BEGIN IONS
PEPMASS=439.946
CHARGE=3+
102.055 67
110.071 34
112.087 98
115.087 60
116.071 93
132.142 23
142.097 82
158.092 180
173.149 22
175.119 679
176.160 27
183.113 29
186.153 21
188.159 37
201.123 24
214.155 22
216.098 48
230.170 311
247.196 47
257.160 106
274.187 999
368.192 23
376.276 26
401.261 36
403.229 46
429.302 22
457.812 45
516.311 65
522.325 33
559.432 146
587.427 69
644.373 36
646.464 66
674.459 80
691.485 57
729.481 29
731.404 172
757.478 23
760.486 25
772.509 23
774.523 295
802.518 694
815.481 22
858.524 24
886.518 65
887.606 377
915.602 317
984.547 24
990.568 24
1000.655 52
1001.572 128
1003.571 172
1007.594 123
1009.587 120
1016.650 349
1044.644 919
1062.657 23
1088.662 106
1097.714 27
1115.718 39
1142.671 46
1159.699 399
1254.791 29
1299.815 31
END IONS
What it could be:
- [+229.1629]-K[+229.1629]SQIEVR (prob. 0.99)
Modifications: a TMT 6/10/11-plex tag on the N-terminus and a TMT 6/10/11-plex tag on K1; Elemental formula: C52[13C]8H106N14[15N]2O16; Theoretical neutral mass: 1316.8182 Da; Cleavages seen: 6 of 6; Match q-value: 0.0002; Measured neutral mass: 1316.816 Da; Residues whose order the peaks leave open: none
Matched peaks:
102.055 E immonium
112.087 R-NH3 immonium
158.092 y_1-NH3
175.119 y_1
216.098 int SQ
230.170 cleaved tag
257.160 y_2-NH3
274.187 y_2
403.229 y_3
516.311 y_4
559.432 a_1
587.427 b_1
644.373 y_5
646.464 a_2
674.459 b_2
731.404 y_6
774.523 a_3
802.518 b_3
887.606 a_4
915.602 b_4
1016.650 a_5
1044.644 b_5

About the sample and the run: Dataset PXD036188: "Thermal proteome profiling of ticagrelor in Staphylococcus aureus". Sample species: Staphylococcus aureus. Sample conditions: tmt mix: ticagrelor doses and temperatures (2D thermal proteome profiling). Enzyme: trypsin. The instrument was Q Exactive.